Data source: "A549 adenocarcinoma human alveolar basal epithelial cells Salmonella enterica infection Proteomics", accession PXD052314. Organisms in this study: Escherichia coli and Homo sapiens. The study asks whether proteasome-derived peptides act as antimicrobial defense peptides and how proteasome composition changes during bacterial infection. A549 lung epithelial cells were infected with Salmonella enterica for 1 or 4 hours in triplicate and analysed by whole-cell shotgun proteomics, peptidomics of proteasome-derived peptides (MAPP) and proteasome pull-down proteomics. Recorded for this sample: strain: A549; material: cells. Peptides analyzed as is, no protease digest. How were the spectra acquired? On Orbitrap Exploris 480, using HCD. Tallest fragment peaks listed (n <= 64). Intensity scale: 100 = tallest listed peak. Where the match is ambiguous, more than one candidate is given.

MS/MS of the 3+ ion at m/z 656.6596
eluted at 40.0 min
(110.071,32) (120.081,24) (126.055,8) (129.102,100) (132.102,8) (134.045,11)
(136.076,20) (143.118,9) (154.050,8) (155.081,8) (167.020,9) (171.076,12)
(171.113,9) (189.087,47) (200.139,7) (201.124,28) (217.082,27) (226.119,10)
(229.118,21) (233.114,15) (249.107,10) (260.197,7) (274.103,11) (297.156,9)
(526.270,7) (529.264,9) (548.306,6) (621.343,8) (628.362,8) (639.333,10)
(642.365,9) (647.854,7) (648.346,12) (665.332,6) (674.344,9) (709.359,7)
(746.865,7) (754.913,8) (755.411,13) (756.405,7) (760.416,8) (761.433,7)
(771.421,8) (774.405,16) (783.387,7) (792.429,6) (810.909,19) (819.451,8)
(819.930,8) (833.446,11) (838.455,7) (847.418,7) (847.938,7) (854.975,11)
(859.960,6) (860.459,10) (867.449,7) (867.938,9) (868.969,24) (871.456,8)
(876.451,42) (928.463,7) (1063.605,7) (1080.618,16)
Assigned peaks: 110.071 = imm. H | 120.081 = imm. F | 132.102 = y1 | 136.076 = imm. Y | 189.087 = a2 | 217.082 = b2 | 260.197 = y2 | 274.103 = b3 | 526.270 = y4 | 674.344 = y11++ | 774.405 = y13++ | 838.455 = y7 | 847.938 = y14++ | 867.449 = y15-H2O++ | 867.938 = y15-NH3++ | 876.451 = y15++
Rank 1: SEGFSIHTRDSPKCYKL
Certainty: almost certain
Modified residues: none
Chemical formula: C86H134N24O27S
Error: -0.1 ppm
Explained intensity: 33%
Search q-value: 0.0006
Stretches of unproven order: S1-E2, S5-I6, H7-D10, S11-K13, C14-Y15